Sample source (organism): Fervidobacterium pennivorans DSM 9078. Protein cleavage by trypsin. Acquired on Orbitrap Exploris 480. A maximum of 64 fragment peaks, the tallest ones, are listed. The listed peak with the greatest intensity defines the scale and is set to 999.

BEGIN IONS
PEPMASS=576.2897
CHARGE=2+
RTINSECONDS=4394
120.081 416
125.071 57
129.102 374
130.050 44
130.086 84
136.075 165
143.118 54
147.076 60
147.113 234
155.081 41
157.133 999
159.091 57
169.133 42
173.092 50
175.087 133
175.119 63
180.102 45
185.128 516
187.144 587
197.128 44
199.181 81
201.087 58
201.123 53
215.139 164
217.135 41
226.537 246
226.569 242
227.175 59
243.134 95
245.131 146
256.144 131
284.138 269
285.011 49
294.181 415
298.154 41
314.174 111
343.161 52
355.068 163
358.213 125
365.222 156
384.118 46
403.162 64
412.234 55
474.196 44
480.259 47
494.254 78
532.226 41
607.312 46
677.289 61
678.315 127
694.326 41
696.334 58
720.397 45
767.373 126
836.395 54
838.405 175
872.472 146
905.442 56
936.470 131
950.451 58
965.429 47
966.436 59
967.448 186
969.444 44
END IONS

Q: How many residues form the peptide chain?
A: Its length is 10 residues.

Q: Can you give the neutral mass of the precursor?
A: 1150.565 Da; that is (m/z − 1.00728) times 2.

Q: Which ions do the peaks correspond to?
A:
y1: 147.113
y5: 696.334
y6: 767.373
y7: 838.405
y8: 967.448
b2: 185.128
b3: 314.174
y1-H2O: 129.102
y1-NH3: 130.086
y5-H2O: 678.315
a2: 157.133
imm. Y: 136.075
imm. W: 159.091

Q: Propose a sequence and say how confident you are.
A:
- ALEAAWEAYK | 0.99

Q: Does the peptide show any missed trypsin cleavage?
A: Zero missed sites.

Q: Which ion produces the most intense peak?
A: The signal at m/z 157.133 is annotated a2: the first 2 residues (AL), charge 1+, minus CO.